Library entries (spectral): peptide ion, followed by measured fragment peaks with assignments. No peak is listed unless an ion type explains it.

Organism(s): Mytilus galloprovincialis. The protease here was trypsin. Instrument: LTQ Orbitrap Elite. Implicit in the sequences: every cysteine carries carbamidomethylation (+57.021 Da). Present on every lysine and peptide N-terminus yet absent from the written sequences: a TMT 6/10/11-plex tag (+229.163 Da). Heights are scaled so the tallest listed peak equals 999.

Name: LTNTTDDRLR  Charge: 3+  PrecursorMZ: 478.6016
112.09 142 imm(R-NH3)
158.09 82 y1-NH3
175.12 767 y1
230.17 999 cleaved tag
271.18 124 y2-NH3
280.17 219 y4(2+)
288.20 205 y2
315.26 281 a1
343.25 426 b1
426.29 132 b2-H2O
427.28 149 y3-NH3
444.30 596 b2
530.35 217 a3
542.30 313 y4-NH3
546.28 67 y9(2+)
558.34 576 b3
631.40 134 a4
641.38 119 b4-H2O
657.33 558 y5-NH3
659.39 124 b4
758.38 470 y6-NH3
859.43 198 y7-NH3
875.46 371 b6
973.47 126 b7-NH3
1074.52 366 y9-NH3
Chance of being right: 99%

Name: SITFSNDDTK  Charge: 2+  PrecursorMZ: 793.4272
120.08 49 imm(F)
230.17 999 cleaved tag
289.21 146 a1
317.20 527 b1
376.27 221 y1
402.29 197 a2
430.29 313 b2
459.31 34 y2-H2O
477.32 477 y2
503.34 50 a3
531.33 311 b3
592.35 219 y3
650.41 141 a4
660.39 52 b4-H2O
678.40 127 b4
707.37 108 y4
737.44 50 a5
765.43 152 b5
821.42 140 y5
879.48 103 b6
908.45 280 y6
994.50 195 b7
1055.52 142 y7
1109.53 432 b8
1138.55 32 y8-H2O
1156.57 337 y8
1269.64 105 y9
Chance of being right: 99%